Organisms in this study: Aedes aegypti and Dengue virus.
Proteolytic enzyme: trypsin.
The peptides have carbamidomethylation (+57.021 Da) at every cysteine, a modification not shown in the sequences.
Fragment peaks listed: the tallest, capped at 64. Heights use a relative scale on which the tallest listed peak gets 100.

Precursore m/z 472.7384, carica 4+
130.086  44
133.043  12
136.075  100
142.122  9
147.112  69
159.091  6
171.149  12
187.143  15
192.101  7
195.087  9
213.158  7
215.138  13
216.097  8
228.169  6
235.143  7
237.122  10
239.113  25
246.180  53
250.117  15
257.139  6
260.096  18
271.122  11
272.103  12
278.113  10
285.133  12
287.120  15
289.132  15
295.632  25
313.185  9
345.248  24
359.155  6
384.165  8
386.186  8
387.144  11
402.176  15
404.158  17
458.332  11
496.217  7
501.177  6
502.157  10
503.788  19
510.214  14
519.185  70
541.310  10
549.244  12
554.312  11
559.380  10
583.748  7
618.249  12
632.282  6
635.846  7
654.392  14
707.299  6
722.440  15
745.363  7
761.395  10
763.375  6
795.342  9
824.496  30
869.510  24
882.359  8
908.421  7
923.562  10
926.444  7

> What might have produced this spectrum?
CKDDVYTHFYTLVVK - 99%

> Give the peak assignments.
| m/z | ion |
|---|---|
| 130.09 | y1-NH3 |
| 133.04 | a1 |
| 136.08 | imm(Y) |
| 147.11 | y1 |
| 187.14 | int. TL-CO |
| 213.16 | int. LV |
| 215.14 | int. TL |
| 228.17 | y2-H2O |
| 239.11 | int. TH |
| 246.18 | y2 |
| 257.14 | int. HF-CO |
| 260.10 | b4 2+ |
| 271.12 | b2-H2O |
| 272.10 | b2-NH3 |
| 285.13 | int. HF |
| 289.13 | b2 |
| 345.25 | y3 |
| 359.16 | int. KDD |
| 384.17 | int. YTH-H2O |
| 402.18 | int. YTH |
| 404.16 | b3 |
| 458.33 | y4 |
| 501.18 | b4-H2O |
| 502.16 | b4-NH3 |
| 503.79 | y8 2+ |
| 510.21 | b8 2+ |
| 519.19 | b4 |
| 549.24 | int. YTHF |
| 554.31 | y9 2+ |
| 559.38 | y5 |
| 583.75 | b9 2+ |
| 618.25 | b5 |
| 635.85 | y10 2+ |
| 722.44 | y6 |
| 869.51 | y7 |
| 882.36 | b7 |

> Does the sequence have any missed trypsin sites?
Yes: after K2 (1 in all).